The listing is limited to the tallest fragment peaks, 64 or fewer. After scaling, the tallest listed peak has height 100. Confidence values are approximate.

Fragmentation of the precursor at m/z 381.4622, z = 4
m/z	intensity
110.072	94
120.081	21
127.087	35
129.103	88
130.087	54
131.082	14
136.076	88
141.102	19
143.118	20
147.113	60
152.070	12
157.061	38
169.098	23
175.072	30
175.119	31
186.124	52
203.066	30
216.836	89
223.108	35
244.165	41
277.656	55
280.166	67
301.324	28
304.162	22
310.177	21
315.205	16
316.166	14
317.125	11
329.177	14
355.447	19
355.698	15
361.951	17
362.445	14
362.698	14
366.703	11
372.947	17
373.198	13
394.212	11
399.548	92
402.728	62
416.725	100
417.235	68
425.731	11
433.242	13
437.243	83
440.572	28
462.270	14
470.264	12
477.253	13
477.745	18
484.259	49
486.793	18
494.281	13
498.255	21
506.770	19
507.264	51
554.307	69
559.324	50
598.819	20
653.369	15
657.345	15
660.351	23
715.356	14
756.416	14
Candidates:
* NVLSRHYVHLER	secure
Modified residues: none
Theoretical neutral mass: 1521.8164 Da
Share of listed intensity explained: 31%
Backbone bonds with an ion: 8 of 11
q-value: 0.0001
Protein match: Glycogen debranching enzyme (Agl, F8VPN4)
Protein's organism: Mus musculus
Neutral mass: 1521.820 Da
Assigned peaks:
* 110.072 = immonium H
* 136.076 = immonium Y
* 175.119 = y1
* 186.124 = a2
* 277.656 = y4^2
* 304.162 = y2
* 310.177 = b3-NH3
* 399.548 = y9^3
* 437.243 = y10^3
* 470.264 = y11^3
* 477.253 = y7^2
* 494.281 = LSRH internal
* 554.307 = y4
* 598.819 = y9^2
* 653.369 = y5

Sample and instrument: The sample material stems from Mus musculus. Experimental condition: strain: C57BL/10J; extract: SDS lysate, MED FASP LysC and trypsin digest. Digested with trypsin. Spectra were recorded on Q Exactive HF using HCD fragmentation.